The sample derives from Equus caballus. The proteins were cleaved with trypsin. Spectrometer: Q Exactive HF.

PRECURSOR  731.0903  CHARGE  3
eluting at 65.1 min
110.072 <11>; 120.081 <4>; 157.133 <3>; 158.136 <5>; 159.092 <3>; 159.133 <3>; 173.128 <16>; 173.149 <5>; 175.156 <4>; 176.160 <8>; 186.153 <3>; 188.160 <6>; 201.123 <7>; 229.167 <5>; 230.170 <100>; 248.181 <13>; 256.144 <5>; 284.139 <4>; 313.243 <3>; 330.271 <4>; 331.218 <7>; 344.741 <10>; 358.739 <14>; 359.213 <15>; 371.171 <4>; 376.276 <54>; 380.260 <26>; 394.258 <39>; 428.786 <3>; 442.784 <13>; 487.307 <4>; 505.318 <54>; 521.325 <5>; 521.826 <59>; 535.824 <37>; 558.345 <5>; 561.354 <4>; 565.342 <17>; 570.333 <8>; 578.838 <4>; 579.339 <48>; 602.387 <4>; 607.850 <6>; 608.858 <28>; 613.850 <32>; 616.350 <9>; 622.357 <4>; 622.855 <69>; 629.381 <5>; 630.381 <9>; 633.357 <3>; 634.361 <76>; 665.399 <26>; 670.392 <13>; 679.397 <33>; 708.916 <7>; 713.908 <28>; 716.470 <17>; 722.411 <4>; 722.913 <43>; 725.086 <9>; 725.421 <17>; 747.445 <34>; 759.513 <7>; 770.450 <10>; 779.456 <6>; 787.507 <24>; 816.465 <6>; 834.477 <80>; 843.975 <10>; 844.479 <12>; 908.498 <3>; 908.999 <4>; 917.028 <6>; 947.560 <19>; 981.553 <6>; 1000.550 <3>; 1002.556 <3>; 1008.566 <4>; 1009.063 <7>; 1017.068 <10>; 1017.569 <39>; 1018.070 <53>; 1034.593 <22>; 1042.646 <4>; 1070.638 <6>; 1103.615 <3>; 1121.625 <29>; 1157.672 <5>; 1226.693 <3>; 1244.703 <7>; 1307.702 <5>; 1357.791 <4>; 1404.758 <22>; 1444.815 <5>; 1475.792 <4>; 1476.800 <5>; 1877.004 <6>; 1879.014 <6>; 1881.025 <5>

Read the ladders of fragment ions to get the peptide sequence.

Precursor record: m/z 731.0903 | charge 3+ | neutral mass 2190.249 Da.

y ions, from the C-terminus, starting at water plus a proton (19.018):
y1 376.276: +357.258 = K(+229.16)
y2 505.318: +129.042 = E
y3 634.361: +129.043 = E
y4 747.445: +113.084 = L/I
y5 834.477: +87.032 = S
y6 947.560: +113.083 = L/I
y7 1034.593: +87.033 = S
y8 1121.625: +87.032 = S
y9 1307.702: +186.077 = W
y10 1404.758: +97.056 = P
y11 1475.792: +71.034 = A
Remaining mass between the last y ion and MH+: 715.46 = a gap that may be E + K(+229.16), after taking off the terminal +229.16 (this step gives no order)

The b series goes from the N-terminus, and its starting value is a proton (1.007):
b1 359.213: +358.206 = E with the terminal +229.16
b2 716.470: +357.257 = K(+229.16)
b3 787.507: +71.037 = A
b5 1070.638: +283.131 = a gap that may be P + W (this step gives no order)
b6 1157.672: +87.034 = S
b7 1244.703: +87.031 = S
b8 1357.791: +113.088 = L/I
b9 1444.815: +87.024 = S

With a calculated mass of 2190.250 Da, (+229.16)-EK(+229.16)APWSSLSIEEK(+229.16) is the matched peptide. These steps cannot tell L from I.

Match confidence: 99%
What each peak is: 159.092 [W immonium], 173.128 [int. SL-CO], 201.123 [int. SL], 230.170 [cleaved tag], 256.144 [int. PW-CO], 284.139 [int. PW], 331.218 [a1+], 358.739 [b2++], 359.213 [b1+], 371.171 [int. PWS], 376.276 [y1+], 394.258 [b3++], 442.784 [b4++], 487.307 [y2-H2O+], 505.318 [y2+], 535.824 [b5++], 570.333 [b6-H2O++], 579.339 [b6++], 613.850 [b7-H2O++], 616.350 [y3-H2O+], 622.855 [b7++], 634.361 [y3+], 670.392 [b8-H2O++], 679.397 [b8++], 713.908 [b9-H2O++], 716.470 [b2+], 722.913 [b9++], 725.086 [parent-H2O+++], 725.421 [parent-NH3+++], 747.445 [y4+], 759.513 [a3+], 770.450 [b10-H2O++], 779.456 [b10++], 787.507 [b3+], 816.465 [y5-H2O+], 834.477 [y5+], 843.975 [b11++], 844.479 [b11++ isotope], 908.498 [b12++], 908.999 [b12++ isotope], 917.028 [y12++], 947.560 [y6+], 1017.569 [y7-NH3+], 1034.593 [y7+], 1042.646 [a5+], 1070.638 [b5+], 1103.615 [y8-H2O+], 1121.625 [y8+], 1157.672 [b6+], 1226.693 [b7-H2O+], 1244.703 [b7+], 1307.702 [y9+], 1357.791 [b8+], 1404.758 [y10+], 1444.815 [b9+], 1475.792 [y11+], 1476.800 [y11+ isotope]